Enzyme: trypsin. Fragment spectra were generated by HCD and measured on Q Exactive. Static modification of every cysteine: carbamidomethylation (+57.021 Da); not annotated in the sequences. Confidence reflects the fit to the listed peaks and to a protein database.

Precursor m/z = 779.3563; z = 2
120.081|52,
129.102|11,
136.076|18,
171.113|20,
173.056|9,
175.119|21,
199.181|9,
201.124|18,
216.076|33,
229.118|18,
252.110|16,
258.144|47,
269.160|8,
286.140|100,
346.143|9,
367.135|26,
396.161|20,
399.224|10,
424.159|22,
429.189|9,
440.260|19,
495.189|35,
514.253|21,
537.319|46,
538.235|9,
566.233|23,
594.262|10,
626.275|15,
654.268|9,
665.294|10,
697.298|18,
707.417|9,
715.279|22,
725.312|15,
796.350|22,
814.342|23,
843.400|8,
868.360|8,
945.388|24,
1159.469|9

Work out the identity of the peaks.
173.056 -> b2+, 258.144 -> a3+, 286.140 -> b3+, 346.143 -> int. DVM, 367.135 -> int. DNH, 399.224 -> b4+, 424.159 -> int. GDNH, 429.189 -> y4+, 514.253 -> b5+, 715.279 -> y7+, 796.350 -> y8-H2O+, 814.342 -> y8+, 945.388 -> y9+, 1159.469 -> y11+

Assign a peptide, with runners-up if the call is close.
DGLLDVMVGDNHAAM, secure, 99%

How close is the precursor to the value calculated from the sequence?
The calculated m/z comes out at 779.3554, for an error of +1.1 ppm.

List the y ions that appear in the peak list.
y4, y7, y8, y9 and y11.

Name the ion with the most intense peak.
The peak at m/z 286.140 is assigned to b3+, which represents the first 3 residues (DGL), charge 1+.

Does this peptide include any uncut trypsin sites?
No site was missed.